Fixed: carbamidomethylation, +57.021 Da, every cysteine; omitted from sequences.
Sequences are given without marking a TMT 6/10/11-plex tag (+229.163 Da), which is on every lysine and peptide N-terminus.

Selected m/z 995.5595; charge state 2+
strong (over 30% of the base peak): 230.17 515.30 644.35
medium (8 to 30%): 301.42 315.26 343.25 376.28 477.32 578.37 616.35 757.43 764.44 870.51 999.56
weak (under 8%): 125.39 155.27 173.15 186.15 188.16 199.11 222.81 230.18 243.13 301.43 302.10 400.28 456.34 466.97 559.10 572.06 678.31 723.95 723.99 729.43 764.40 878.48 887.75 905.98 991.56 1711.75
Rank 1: IGDEILEINGETTK (prob. 99%)
Elemental formula: C81[13C]8H150N18[15N]2O30
Monoisotopic mass: 1989.1036 Da
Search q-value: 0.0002
Protein: Membrane-associated guanylate kinase, WW and PDZ domain-containing protein 1 (Magi1, Q6RHR9)
Matched peaks:
| m/z | ion |
|---|---|
| 230.17 | intact tag |
| 243.13 | internal-EI |
| 302.10 | internal-GDE |
| 315.26 | a1 |
| 343.25 | b1 |
| 376.28 | y1 |
| 400.28 | b2 |
| 477.32 | y2 |
| 515.30 | b3 |
| 578.37 | y3 |
| 616.35 | a4 |
| 644.35 | b4 |
| 729.43 | a5 |
| 757.43 | b5 |
| 764.44 | y5 |
| 870.51 | b6 |
| 878.48 | y6 |
| 991.56 | y7 |
| 999.56 | b7 |

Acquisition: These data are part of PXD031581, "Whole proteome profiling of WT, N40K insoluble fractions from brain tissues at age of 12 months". organism=Mus musculus. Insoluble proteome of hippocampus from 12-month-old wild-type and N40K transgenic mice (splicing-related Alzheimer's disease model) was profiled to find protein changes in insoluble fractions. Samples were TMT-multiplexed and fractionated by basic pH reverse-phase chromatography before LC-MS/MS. Proteolytic enzyme: trypsin. These are HCD spectra acquired on Q Exactive HF.